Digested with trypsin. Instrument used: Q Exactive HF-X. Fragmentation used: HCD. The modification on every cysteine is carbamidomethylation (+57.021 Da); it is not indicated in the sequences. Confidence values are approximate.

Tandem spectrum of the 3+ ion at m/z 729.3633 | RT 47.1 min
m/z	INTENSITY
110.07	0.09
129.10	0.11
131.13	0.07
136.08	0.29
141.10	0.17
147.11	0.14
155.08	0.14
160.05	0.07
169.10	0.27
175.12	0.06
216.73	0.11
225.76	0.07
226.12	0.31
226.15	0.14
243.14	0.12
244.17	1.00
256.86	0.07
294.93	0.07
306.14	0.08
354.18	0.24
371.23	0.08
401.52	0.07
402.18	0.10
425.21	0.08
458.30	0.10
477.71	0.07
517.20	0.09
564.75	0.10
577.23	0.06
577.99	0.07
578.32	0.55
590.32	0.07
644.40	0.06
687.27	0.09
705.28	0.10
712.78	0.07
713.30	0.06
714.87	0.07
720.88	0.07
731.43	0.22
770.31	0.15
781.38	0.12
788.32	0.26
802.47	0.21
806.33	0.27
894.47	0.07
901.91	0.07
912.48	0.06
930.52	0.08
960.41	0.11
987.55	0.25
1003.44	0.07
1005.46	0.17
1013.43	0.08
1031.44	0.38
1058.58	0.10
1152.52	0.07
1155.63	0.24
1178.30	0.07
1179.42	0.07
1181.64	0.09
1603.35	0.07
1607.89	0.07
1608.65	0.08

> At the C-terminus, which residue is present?
Lysine (K)

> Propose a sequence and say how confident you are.
TYHDSTTPGAPAGQASSVTIPK
Reliability: 0.99
Runners-up: none

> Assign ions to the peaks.
immonium H	110.07
y1-H2O	129.10
immonium Y	136.08
int. AP-CO	141.10
y1	147.11
int. PG	155.08
int. AP	169.10
int. PGA	226.12
y2-H2O	226.15
y2	244.17
int. PAGQ	354.18
b3	402.18
int. PAGQA	425.21
y4	458.30
b4	517.20
b11++	564.75
y12++	578.32
y6	644.40
b6-H2O	687.27
b6	705.28
y7	731.43
b7-H2O	788.32
y8	802.47
b7	806.33
y9	930.52
b9	960.41
y10	987.55
a10	1003.44
b10-H2O	1013.43
b10	1031.44
y11	1058.58
y12	1155.63

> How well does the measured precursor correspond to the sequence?
Calc. m/z 729.3623, error +1.3 ppm.